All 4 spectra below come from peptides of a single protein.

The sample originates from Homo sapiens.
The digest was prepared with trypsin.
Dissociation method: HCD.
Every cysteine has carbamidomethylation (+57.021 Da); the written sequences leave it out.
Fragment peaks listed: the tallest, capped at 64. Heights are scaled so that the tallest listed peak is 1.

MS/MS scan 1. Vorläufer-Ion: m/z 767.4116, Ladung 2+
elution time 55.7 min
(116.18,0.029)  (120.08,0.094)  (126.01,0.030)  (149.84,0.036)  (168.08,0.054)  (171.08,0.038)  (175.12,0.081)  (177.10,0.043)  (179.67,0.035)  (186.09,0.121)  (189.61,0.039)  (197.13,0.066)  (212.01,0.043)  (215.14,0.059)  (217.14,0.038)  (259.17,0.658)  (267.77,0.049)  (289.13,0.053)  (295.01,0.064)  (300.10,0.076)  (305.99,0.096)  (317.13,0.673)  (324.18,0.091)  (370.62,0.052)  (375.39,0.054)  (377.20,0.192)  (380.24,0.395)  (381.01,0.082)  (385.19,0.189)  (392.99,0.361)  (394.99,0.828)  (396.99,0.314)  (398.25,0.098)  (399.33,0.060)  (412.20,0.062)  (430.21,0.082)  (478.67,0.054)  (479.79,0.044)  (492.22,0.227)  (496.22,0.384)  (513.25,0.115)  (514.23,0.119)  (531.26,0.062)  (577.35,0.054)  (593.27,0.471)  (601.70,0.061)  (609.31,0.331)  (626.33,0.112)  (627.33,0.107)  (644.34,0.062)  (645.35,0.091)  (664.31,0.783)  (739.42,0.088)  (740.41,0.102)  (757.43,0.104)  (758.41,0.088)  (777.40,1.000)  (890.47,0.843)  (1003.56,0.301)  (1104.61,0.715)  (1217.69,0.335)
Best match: QGMITLILATDMAR
Confidence: 99%
Peaks accounted for: 168.08: b2-H2O, 175.12: y1, 186.09: b2, 197.13: internal IT-H2O, 215.14: internal IT, 289.13: a3, 300.10: b3-NH3, 317.13: b3, 377.20: y3, 412.20: b4-H2O, 430.21: b4, 492.22: y4, 513.25: b5-H2O, 514.23: b5-NH3, 531.26: b5, 593.27: y5, 626.33: b6-H2O, 644.34: b6, 664.31: y6, 739.42: b7-H2O, 740.41: b7-NH3, 757.43: b7, 758.41: precursor-H2O++, 777.40: y7, 890.47: y8, 1003.56: y9, 1104.61: y10, 1217.69: y11

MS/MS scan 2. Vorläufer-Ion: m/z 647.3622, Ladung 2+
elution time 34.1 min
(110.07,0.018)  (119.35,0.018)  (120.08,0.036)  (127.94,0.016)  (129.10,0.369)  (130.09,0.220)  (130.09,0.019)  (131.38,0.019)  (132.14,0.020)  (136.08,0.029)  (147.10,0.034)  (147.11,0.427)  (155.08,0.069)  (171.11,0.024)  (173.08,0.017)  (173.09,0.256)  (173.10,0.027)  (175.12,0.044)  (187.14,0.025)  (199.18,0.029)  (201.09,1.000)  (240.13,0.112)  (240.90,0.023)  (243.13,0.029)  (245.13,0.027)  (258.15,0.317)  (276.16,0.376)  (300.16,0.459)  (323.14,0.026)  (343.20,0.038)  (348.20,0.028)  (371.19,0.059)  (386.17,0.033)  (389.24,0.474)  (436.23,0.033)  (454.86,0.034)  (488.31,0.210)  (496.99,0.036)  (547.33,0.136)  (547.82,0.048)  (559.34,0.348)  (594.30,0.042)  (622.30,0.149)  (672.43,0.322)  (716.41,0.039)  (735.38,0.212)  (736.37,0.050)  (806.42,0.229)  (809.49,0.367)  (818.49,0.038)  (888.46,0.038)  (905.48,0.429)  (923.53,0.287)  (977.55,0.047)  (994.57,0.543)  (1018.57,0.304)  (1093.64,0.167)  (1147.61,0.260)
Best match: AEVANHLAVLEK
Confidence: 99%
Peaks accounted for: 110.07: imm. H, 129.10: y1-H2O, 130.09: y1-NH3, 147.11: y1, 171.11: internal VA, 173.09: a2, 201.09: b2, 243.13: internal LE, 258.15: y2-H2O, 276.16: y2, 300.16: b3, 343.20: a4, 371.19: b4, 389.24: y3, 436.23: internal ANHL, 488.31: y4, 547.33: y10++, 559.34: y5, 594.30: a6, 622.30: b6, 672.43: y6, 735.38: b7, 806.42: b8, 809.49: y7, 888.46: b9-NH3, 905.48: b9, 923.53: y8, 977.55: y9-NH3, 994.57: y9, 1018.57: b10, 1093.64: y10, 1147.61: b11

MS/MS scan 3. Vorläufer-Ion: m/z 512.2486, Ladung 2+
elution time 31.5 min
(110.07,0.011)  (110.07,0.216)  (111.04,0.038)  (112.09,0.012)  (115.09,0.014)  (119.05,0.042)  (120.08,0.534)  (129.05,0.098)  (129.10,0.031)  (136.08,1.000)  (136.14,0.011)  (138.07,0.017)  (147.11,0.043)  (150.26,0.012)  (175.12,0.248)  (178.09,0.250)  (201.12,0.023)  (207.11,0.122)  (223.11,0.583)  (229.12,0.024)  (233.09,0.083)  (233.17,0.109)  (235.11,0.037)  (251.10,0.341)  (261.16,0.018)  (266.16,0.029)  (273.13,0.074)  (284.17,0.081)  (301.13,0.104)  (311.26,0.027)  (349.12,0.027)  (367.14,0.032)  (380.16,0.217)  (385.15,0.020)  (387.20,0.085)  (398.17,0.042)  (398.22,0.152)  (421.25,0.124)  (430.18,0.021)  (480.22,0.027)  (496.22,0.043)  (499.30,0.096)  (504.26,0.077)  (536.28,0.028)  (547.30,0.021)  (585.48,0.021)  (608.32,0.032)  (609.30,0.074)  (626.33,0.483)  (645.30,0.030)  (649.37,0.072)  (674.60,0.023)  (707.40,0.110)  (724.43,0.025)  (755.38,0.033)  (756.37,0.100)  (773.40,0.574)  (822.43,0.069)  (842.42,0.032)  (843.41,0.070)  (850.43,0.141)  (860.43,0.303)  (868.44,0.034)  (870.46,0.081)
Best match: YSFLDNHK
Confidence: 99%
Peaks accounted for: 110.07: imm. H, 120.08: imm. F, 129.10: y1-H2O, 136.08: imm. Y, 147.11: y1, 201.12: internal LD-CO, 207.11: internal SF-CO, 223.11: a2, 229.12: internal LD, 233.09: b2-H2O, 233.17: internal FL-CO, 235.11: internal SF, 251.10: b2, 261.16: internal FL, 266.16: y2-H2O, 284.17: y2, 367.14: internal DNH, 380.16: b3-H2O, 387.20: y6++, 398.17: b3, 398.22: y3, 480.22: internal LDNH, 496.22: y4-NH3, 608.32: y5-H2O, 609.30: y5-NH3, 626.33: y5, 756.37: y6-NH3, 773.40: y6, 842.42: y7-H2O, 860.43: y7

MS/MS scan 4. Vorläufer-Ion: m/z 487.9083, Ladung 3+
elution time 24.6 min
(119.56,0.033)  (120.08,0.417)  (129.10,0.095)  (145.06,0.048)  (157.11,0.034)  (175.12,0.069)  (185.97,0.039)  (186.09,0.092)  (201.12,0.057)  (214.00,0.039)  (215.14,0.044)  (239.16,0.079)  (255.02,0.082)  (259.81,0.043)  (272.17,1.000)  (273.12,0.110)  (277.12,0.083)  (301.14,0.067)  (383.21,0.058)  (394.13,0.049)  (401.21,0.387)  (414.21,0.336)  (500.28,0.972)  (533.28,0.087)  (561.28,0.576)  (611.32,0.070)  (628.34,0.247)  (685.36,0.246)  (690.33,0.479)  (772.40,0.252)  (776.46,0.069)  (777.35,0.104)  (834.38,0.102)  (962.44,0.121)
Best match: REGAFESGQVEPR
Confidence: 99%
Peaks accounted for: 120.08: imm. F, 145.06: internal SG, 157.11: y1-H2O, 175.12: y1, 186.09: internal GQ, 272.17: y2, 273.12: internal SGQ, 277.12: internal FE, 383.21: y3-H2O, 401.21: y3, 414.21: b4, 500.28: y4, 533.28: a5, 561.28: b5, 611.32: y5-NH3, 628.34: y5, 685.36: y6, 690.33: b6, 772.40: y7, 777.35: b7, 834.38: b8, 962.44: b9

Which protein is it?
High affinity cGMP-specific 3',5'-cyclic phosphodiesterase 9A (PDE9A, O76083).

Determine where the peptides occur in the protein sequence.
REGAFESGQVEPR (119-131), AEVANHLAVLEK (175-186), YSFLDNHK (225-232), QGMITLILATDMAR (414-427).

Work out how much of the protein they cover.
47 of 593 residues, which is 8%.